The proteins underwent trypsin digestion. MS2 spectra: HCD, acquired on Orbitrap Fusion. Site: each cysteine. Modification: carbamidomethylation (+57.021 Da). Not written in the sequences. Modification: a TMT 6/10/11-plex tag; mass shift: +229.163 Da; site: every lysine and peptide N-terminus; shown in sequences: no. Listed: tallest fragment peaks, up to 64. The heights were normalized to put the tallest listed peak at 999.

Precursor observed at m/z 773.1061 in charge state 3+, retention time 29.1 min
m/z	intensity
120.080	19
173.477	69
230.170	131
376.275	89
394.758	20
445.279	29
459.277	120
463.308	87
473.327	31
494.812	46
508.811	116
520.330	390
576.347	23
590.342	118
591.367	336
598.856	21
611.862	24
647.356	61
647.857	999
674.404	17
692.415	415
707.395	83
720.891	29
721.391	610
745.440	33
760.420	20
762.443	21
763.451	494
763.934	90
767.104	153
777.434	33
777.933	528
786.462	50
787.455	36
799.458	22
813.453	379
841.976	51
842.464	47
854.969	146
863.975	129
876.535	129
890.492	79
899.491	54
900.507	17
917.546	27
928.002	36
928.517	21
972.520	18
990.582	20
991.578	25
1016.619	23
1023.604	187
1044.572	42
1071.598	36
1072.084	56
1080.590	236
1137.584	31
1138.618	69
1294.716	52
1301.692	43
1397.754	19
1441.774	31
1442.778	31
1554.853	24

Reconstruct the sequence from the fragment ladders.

A precursor at m/z 773.1061 with charge 3+ means a neutral mass of 2316.296 Da.

Stepping through the y ions from the C-terminus, beginning from water plus a proton (19.018):
y1 376.275: +357.257 = K(+229.16)
y2 463.308: +87.033 = S
y3 520.330: +57.022 = G
y4 591.367: +71.037 = A
y5 692.415: +101.048 = T
y6 763.451: +71.036 = A
y7 876.535: +113.084 = L/I
y8 1023.604: +147.069 = F
y10 1301.692: +278.088 = a gap (could be D + Y, or M + M(+15.99), in either order)
Remainder from the last y ion to MH+: 1015.61 = a gap that this step does not resolve

b ladder, read from the N-terminal end, beginning with a proton (1.007):
b? 917.546: +916.539 = a gap that this step does not resolve
b? 1016.619: +99.073 = V
b? 1294.716: +278.097 = a gap (could be D + Y, or F + M, in either order)
b? 1441.774: +147.058 = F
b? 1554.853: +113.079 = L/I

Reading, N- to C-terminus: [gap 916.539]V[gap 278.097]FLATAGSK (unresolved stretches are given as masses). L is written for L/I.

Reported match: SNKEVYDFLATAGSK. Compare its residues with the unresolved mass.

The gap of 916.539 is [TMT6plex]-SNK[TMT6plex]E, calculated 916.538.
The gap of 278.097 is YD, calculated 278.090.
Calculated mass 2316.293 Da; observed 2316.296 Da.

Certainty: 0.99
Labelled peaks: 120.08 imm F, 230.17 whole tag, 376.28 y1, 394.76 b3^2, 459.28 b4^2, 463.31 y2, 508.81 b5^2, 520.33 y3, 590.34 b6^2, 591.37 y4, 647.86 b7^2, 674.40 y5-18, 692.42 y5, 721.39 b8^2, 745.44 y6-18, 763.45 y6, 767.10 precursor-18^3, 777.93 b9^2, 813.45 b10^2, 854.97 b11-18^2, 863.98 b11^2, 876.54 y7, 890.49 b12-18^2, 899.49 b12^2, 917.55 b4, 928.00 b13^2, 1016.62 b5, 1023.60 y8, 1294.72 b7, 1301.69 y10, 1441.77 b8, 1442.78 b8 iso1, 1554.85 b9